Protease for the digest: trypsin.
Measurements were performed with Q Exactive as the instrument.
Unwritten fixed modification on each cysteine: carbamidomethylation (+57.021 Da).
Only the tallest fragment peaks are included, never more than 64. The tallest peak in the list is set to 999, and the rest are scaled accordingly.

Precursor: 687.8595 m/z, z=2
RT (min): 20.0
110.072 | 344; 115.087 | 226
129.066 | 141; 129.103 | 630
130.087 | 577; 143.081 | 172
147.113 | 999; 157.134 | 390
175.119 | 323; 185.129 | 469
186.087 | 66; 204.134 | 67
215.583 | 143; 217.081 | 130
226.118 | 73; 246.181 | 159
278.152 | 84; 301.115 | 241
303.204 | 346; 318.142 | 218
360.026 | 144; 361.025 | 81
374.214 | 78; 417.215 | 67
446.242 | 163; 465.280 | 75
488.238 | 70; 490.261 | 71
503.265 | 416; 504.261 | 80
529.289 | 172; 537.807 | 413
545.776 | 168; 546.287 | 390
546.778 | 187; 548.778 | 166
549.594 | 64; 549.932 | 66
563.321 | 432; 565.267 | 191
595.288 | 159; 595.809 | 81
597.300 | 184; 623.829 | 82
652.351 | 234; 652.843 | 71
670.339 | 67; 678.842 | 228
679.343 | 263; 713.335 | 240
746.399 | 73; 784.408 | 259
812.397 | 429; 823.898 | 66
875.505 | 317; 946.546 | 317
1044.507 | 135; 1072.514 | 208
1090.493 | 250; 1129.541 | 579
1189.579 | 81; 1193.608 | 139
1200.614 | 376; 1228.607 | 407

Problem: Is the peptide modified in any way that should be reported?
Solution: Modifications to report: none.

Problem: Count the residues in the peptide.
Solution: A total of 14 residues.

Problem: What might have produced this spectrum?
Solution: {"AGGDQAGRVPYGVK": "firm"}

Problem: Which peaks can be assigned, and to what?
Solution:
y1	147.113
y1-H2O	129.103
b12	1129.541
y1-NH3	130.087
y5	563.321
b9	812.397
y10²⁺	537.807
b13	1228.607
y5-NH3	546.287
a13	1200.614
y3	303.204
y9	946.546
y8	875.505
parent-NH3²⁺	679.343
a9	784.408
b4	301.115
b8	713.335
y13²⁺	652.351
b11	1072.514
b12²⁺	565.267
y10-NH3²⁺	529.289
y2	246.181
b2	129.066
y12²⁺	623.829
int VPYG	417.215
b3	186.087

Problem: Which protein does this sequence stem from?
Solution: Dihydroorotate dehydrogenase A (Dihydroorotate oxidase A) (DHOdehase A) (DHODase A) (DHOD A) (FRAAL1902, Q0RPH9), residues 162 to 175.

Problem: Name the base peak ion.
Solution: Assignment for m/z 147.113: y1, i.e. the last residue (K), charge 1+.

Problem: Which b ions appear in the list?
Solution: b2, b3, b4, b8, b9, b11, b12 and b13.

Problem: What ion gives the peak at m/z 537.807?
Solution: The annotation at m/z 537.807 is y10²⁺, which stands for the last 10 residues (QAGRVPYGVK), charge 2+.